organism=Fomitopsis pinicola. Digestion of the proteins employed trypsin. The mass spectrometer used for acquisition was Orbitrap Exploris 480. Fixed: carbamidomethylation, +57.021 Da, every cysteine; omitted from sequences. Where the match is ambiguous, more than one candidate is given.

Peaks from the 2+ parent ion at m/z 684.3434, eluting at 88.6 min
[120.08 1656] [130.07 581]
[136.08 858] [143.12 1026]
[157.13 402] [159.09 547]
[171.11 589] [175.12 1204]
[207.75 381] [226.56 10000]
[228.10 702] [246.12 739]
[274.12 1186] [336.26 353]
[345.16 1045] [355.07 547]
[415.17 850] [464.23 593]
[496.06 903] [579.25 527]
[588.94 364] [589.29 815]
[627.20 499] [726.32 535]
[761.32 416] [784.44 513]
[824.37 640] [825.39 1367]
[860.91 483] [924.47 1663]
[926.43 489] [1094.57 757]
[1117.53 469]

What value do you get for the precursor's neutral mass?
1366.672 Da, the result of (m/z minus 1.00728) times 2.

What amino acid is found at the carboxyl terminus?
It is arginine (R).

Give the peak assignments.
{"175.12": "y1 +R", "464.23": "y4 +SMA", "579.25": "y5 +D", "726.32": "y6 +F", "825.39": "y7 +V", "924.47": "y8 +V", "1094.57": "y10 +AV", "274.12": "b2 +SW", "345.16": "b3 +A", "246.12": "a2", "120.08": "imm. F", "159.09": "imm. W"}

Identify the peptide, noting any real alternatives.
SWAVVVFDSMAR, probability 0.99